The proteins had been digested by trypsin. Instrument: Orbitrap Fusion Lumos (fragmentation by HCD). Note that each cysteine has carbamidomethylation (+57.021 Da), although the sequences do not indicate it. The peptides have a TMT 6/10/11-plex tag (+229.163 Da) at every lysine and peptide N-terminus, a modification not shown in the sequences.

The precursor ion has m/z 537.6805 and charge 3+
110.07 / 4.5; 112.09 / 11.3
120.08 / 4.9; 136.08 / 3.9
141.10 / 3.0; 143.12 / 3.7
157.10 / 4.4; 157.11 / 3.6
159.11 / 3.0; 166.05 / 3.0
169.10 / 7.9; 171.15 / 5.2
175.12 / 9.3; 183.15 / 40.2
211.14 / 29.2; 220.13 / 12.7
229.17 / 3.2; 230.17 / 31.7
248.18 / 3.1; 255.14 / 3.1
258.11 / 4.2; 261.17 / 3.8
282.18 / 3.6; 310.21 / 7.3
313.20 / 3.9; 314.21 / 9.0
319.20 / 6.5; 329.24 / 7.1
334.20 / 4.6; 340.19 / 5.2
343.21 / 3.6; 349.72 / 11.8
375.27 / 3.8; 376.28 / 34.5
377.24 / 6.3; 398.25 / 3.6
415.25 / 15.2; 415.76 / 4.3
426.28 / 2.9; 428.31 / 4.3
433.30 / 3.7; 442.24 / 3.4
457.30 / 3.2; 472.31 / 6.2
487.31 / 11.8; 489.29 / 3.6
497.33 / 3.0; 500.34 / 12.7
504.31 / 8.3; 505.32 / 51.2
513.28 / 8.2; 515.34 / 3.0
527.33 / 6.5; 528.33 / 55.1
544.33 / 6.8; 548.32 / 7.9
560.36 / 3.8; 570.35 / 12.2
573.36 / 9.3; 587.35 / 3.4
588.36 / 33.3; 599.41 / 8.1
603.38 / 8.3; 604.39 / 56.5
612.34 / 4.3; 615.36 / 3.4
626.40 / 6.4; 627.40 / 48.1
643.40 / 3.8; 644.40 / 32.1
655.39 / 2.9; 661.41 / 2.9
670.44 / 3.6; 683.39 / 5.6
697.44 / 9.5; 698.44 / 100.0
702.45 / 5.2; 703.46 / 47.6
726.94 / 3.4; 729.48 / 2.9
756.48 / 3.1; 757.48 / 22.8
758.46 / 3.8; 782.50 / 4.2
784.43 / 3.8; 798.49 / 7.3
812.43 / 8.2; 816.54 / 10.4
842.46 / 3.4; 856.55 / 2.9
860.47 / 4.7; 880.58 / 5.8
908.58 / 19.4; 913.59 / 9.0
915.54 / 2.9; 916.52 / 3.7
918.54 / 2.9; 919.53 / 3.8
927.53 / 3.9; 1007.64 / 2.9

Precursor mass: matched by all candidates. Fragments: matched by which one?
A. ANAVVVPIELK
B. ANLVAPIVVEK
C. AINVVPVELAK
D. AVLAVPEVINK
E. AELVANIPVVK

B: ANLVAPIVVEK. Ion matches (b and y): 2 for A, 13 for B, 3 for C, 3 for D and 1 for E.

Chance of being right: 99%
Ion assignments: 141.10 int. AP-CO, 169.10 int. AP, 183.15 int. PI-CO, 211.14 int. PI, 230.17 cleaved tag, 282.18 int. API, 310.21 int. PIV, 376.28 y1, 415.25 b2, 457.30 y6++, 487.31 y2-H2O, 500.34 a3, 505.32 y2, 528.33 b3, 599.41 a4, 604.39 y3, 627.40 b4, 670.44 a5, 698.44 b5, 703.46 y4, 816.54 y5, 880.58 a7, 908.58 b7, 913.59 y6, 1007.64 b8